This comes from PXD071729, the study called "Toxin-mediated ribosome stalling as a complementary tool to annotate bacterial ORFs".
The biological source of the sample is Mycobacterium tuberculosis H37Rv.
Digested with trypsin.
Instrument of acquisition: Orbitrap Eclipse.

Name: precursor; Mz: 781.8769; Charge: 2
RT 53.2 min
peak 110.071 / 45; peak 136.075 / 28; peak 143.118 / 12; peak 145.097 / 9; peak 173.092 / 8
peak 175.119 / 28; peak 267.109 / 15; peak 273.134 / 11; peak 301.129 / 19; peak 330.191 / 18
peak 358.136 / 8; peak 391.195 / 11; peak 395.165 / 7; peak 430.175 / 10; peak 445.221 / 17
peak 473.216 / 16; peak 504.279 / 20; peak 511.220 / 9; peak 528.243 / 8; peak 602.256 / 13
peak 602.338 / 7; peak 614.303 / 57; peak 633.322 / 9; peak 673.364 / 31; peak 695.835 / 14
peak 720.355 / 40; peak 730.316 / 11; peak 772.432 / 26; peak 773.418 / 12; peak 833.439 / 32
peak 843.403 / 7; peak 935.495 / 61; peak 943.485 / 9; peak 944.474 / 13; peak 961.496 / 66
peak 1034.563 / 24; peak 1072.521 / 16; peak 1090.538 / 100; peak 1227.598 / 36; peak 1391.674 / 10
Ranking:
#1 TAYHEQLSELSER, 99%
Mods: none | Formula: C66H103N19O25 | Calculated mass: 1561.7372 Da | Protein: Phosphate-specific transport system accessory protein PhoU homolog 2 (phoU2, P9WI95) | Position in protein: 3-15 | Protein's organism: Mycobacterium tuberculosis | Precursor neutral mass: 1561.739 Da | Stretches of unproven order: T1-A2, S11-E12
Fragment assignments: 175.119 (y1); 391.195 (y3); 504.279 (y4); 633.322 (y5); 720.355 (y6); 833.439 (y7); 961.496 (y8); 1090.538 (y9); 1227.598 (y10); 614.303 (y10^2); 695.835 (y11^2); 173.092 (b2); 473.216 (b4); 602.256 (b5); 730.316 (b6); 843.403 (b7); 943.485 (y8-H2O); 944.474 (y8-NH3); 1072.521 (y9-H2O); 145.097 (a2); 445.221 (a4); 267.109 (internal HE); 273.134 (internal YH-CO); 301.129 (internal YH); 430.175 (internal YHE); 110.071 (imm. H); 136.075 (imm. Y)